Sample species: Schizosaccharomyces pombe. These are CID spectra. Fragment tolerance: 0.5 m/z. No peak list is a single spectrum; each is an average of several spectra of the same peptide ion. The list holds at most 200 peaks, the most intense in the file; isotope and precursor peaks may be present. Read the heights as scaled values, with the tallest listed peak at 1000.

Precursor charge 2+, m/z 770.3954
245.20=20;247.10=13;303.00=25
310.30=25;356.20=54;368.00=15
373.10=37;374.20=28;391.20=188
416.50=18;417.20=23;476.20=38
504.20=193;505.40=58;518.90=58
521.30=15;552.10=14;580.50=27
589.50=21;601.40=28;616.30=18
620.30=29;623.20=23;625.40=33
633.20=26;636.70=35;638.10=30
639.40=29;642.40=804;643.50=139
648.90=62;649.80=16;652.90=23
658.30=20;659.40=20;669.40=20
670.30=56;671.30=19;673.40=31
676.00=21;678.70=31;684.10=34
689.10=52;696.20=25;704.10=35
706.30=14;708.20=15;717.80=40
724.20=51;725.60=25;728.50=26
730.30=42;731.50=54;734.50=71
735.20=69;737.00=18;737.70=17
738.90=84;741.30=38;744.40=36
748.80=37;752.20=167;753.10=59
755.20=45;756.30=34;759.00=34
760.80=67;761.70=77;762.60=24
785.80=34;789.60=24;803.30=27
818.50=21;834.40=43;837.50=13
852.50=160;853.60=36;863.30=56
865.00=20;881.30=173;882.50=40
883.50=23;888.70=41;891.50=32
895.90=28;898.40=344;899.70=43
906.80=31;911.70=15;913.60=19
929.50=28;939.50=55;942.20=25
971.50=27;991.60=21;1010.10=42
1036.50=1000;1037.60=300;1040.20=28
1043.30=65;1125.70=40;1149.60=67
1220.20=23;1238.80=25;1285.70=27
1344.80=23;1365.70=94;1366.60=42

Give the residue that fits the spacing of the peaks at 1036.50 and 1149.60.
The spacing of 113.10 matches leucine or isoleucine (L/I), whose residue mass is 113.08.

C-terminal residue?
Arginine, i.e. R.

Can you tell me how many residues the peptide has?
13 residues in total.

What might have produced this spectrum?
  NEM[Oxidation]LPSPIPEIQR 99%

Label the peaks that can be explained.
373.10 → b3-18
391.20 → b3
476.20 → a4
504.20 → b4
505.40 → b4+i
601.40 → b5
625.40 → y5-17
642.40 → y5
643.50 → y5+i
670.30 → b6-18
852.50 → y7
853.60 → y7+i
881.30 → b8-17
898.40 → b8
939.50 → y8
1036.50 → y9
1037.60 → y9+i
1149.60 → y10
1365.70 → b12
1366.60 → b12+i

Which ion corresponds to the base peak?
At m/z 1036.50 the ion is y9, which denotes the last 9 residues (PSPIPEIQR), charge 1+.